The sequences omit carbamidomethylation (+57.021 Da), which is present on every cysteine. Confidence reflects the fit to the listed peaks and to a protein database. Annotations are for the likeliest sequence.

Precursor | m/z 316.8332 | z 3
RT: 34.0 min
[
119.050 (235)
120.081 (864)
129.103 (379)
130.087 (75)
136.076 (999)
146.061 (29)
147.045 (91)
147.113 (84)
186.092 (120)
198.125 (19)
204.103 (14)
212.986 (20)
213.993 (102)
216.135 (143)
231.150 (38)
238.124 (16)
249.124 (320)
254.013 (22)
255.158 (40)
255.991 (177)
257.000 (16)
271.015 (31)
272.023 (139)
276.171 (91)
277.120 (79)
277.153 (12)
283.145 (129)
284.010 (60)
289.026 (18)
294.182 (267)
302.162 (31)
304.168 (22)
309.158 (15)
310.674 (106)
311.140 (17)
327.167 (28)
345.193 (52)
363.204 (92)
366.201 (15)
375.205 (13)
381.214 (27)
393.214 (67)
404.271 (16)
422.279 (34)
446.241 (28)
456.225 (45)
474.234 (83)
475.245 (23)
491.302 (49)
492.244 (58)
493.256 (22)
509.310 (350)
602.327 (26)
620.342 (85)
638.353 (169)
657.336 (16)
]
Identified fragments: y1 at 147.11 | y2 at 294.18 | y3 at 422.28 | y4 at 509.31 | y4(2+) at 255.16 | y5 at 638.35 | y6(2+) at 393.21 | b2 at 311.14 | y1-H2O at 129.10 | y1-NH3 at 130.09 | y2-H2O at 276.17 | y2-NH3 at 277.15 | y4-H2O at 491.30 | y5-H2O at 620.34 | y5-H2O(2+) at 310.67 | a2 at 283.15 | int. SK-H2O at 198.13 | int. SK at 216.14 | int. FE-CO at 249.12 | int. FE at 277.12 | int. SKF-H2O at 345.19 | int. SKF at 363.20 | int. FESK at 492.24 | imm. F at 120.08 | imm. Y at 136.08
Likeliest peptide: YFESKFK
Match probability: 99%
PTMs: none
Formula: C47H65N9O12
Bond coverage: 6 of 6
Protein match: CD48 antigen (CD48, P09326)
Location: 76-82
Species: Homo sapiens
Precursor neutral mass: 947.478 Da
Residues whose order the peaks leave open: none

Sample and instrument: Taxon: Homo sapiens. enzyme=trypsin. Precursor fragmentation: HCD.